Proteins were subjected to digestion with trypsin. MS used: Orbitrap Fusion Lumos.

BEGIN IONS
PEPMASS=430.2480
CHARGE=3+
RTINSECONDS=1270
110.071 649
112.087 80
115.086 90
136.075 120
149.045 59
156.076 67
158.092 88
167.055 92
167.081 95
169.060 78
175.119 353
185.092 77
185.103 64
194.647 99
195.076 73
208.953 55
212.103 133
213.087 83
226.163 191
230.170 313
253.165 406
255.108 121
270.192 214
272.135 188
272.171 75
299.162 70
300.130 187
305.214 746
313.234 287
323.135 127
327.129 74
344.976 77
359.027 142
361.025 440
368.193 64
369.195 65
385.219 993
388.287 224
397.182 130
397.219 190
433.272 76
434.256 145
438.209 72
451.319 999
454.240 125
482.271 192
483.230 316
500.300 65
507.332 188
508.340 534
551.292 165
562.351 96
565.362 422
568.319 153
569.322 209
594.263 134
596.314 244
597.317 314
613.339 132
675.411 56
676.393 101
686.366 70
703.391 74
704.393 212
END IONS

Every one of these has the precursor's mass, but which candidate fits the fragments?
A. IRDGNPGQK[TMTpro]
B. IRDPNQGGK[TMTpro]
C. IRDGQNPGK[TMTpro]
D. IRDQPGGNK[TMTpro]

(B)

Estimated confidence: near certain
Marked peaks: 112.087 (Imm-R-NH3), 226.163 (y1(2+)), 253.165 (b2-NH3), 270.192 (b2), 300.130 (int. NQG), 305.214 (tag ion), 327.129 (int. DPN), 368.193 (b3-NH3), 385.219 (b3), 397.182 (int. PNQG), 451.319 (y1), 482.271 (b4), 483.230 (int. RDPN), 508.340 (y2), 565.362 (y3), 568.319 (a5), 596.314 (b5), 675.411 (y4-H2O), 676.393 (y4-NH3)